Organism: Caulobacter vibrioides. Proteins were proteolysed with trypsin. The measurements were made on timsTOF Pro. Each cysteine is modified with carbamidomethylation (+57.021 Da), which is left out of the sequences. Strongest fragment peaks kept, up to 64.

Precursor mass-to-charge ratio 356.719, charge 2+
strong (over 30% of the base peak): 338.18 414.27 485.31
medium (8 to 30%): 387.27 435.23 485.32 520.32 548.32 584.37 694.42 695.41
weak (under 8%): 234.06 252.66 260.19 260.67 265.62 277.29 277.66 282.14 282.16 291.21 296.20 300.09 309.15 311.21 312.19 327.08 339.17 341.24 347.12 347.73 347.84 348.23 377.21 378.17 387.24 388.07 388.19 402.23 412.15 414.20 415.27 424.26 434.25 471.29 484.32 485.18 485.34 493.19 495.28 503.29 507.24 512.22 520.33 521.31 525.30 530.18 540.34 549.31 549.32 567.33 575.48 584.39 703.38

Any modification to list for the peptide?
No, none.

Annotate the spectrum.
260.19 → y2+
282.14 → b3-NH3+
338.18 → b4-H2O+
339.17 → b4-NH3+
414.27 → y4+
435.23 → b5-H2O+
485.31 → y5+
548.32 → b6-H2O+
549.31 → b6-NH3+
584.37 → y6+

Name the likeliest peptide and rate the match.
QVAGPIK (85%)

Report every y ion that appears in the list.
y2, y4, y5 and y6.

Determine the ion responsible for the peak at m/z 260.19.
m/z: 260.19 | Ion: y2+ | Description: the last 2 residues (IK), charge 1+

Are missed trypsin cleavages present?
It has none.